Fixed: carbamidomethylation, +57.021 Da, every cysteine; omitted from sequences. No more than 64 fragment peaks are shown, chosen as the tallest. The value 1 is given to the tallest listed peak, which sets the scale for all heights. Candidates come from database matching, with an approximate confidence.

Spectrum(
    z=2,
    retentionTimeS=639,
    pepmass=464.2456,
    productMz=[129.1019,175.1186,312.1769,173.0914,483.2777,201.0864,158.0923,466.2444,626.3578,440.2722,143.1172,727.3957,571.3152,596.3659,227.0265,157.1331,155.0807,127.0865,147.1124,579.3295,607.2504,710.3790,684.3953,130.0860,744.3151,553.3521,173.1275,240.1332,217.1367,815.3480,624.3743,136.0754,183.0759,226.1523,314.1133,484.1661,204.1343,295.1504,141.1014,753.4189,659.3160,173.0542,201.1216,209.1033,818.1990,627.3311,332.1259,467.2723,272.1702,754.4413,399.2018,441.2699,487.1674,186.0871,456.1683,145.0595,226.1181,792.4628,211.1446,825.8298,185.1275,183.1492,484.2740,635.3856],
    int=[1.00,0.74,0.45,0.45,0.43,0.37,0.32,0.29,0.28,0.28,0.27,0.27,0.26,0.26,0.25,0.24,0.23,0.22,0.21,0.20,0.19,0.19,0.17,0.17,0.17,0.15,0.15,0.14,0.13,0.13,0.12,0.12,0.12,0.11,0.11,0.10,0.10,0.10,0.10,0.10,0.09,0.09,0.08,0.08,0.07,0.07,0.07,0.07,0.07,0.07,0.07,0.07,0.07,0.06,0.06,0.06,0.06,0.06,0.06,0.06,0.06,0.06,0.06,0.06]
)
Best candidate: EAMLK[Carbamyl]HR
Confidence in the match: 0.90
Mods: carbamylation on K5 | Elemental formula: C38H66N14O11S | Theoretical neutral mass: 926.4756 Da | Error: +1.1 ppm | Bonds covered: 5 of 6
What each peak is:
ion	m/z
y1-17	158.0923
a2	173.0914
y1	175.1186
b2-18	183.0759
b2	201.0864
y2-17	295.1504
y2	312.1769
b3-18	314.1133
b3	332.1259
y3	483.2777
y4-17	579.3295
y4	596.3659
y5-17	710.3790
y5	727.3957

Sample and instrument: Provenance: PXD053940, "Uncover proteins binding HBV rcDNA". The sample analysed here came from Homo sapiens. Sample details: strain: HepG2-NTCP-K7; material: cell extract; time: 5 min; extract: streptavidin bead pull-down, urea elution. The digestion used trypsin. Instrument used: Orbitrap Exploris 480. Fragmentation used: HCD.